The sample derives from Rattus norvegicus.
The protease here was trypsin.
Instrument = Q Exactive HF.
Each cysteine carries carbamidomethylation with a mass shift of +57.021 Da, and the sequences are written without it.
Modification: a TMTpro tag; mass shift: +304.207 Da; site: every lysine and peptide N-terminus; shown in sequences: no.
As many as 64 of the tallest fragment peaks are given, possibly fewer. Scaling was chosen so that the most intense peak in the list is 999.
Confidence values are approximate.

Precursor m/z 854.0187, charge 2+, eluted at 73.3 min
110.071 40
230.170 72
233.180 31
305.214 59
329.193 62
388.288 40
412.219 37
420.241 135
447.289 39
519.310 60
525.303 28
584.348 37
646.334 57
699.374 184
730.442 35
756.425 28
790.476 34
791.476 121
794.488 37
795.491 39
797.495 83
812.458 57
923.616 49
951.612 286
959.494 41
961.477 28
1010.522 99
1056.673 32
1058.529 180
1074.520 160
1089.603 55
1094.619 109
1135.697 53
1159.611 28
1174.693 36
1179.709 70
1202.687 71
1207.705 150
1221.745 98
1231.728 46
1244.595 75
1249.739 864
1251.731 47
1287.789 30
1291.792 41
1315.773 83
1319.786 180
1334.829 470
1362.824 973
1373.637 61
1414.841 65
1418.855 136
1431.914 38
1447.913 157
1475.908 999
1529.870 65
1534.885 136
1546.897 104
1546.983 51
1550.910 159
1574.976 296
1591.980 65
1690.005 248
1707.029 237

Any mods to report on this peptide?
No, nothing to report.

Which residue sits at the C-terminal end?
Asparagine, written N.

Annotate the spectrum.
b8 = 1475.908, b7 = 1362.824, b6 = 1249.739, a7 = 1334.829, b9 = 1574.976, b3 = 951.612, precursor = 1707.029, a8 = 1447.913, b1 = 420.241, a6 = 1221.745, b2 = 519.310, tag ion = 305.214, b5 = 1135.697, a9 = 1546.983, a3 = 923.616, b6-H2O = 1231.728, internal PSNI = 412.219, y9 = 1287.789, internal PSNIL = 525.303, y7 = 756.425

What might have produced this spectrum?
DVKPSNILVN (high)

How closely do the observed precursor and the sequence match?
theoretical_mz=854.0185; error=+0.3 ppm.

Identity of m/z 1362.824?
m/z 1362.824 represents b7, namely the first 7 residues (DVKPSNI), charge 1+.